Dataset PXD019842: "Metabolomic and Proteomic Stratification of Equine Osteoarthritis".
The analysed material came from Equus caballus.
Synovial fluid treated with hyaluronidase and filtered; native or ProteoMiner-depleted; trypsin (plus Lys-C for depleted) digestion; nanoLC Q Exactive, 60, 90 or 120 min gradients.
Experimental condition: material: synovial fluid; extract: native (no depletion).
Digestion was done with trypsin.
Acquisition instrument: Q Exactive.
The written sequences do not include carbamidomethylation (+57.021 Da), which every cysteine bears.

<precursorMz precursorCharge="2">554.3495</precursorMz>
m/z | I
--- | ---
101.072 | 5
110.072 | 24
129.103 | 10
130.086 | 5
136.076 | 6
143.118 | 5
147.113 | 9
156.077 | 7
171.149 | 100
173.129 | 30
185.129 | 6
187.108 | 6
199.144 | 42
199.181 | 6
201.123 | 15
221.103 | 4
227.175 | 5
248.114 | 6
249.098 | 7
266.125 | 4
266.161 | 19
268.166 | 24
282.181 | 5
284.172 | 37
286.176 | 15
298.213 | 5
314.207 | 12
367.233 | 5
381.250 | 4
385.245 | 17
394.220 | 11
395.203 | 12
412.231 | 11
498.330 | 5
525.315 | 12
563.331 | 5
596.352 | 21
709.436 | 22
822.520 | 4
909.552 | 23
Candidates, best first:
#1 VVSILAIQHK - confident
Mods: none
Precursor mass error: +2.9 ppm
Matched intensity: 90%
Bonds covered: 8 of 9
Neutral mass: 1106.684 Da
Order not shown by the fragments: none
What each peak is: y1 +K (147.113) | y2 +H (284.172) | y3 +Q (412.231) | y4 +I (525.315) | y5 +A (596.352) | y6 +L (709.436) | y7 +I (822.520) | y8 +S (909.552) | b2 +VV (199.144) | b3 +S (286.176) | y1-18 (129.103) | y1-17 (130.086) | y2-18 (266.161) | y3-18 (394.220) | y3-17 (395.203) | b3-18 (268.166) | b4-18 (381.250) | a2 (171.149) | internal SI-28 (173.129) | internal LA (185.129) | internal VS (187.108) | internal IL-28 (199.181) | internal SI (201.123) | internal IL (227.175) | internal QH (266.125) | internal ILA (298.213) | internal SIL (314.207) | internal SILA (385.245) | immonium Q (101.072) | immonium H (110.072)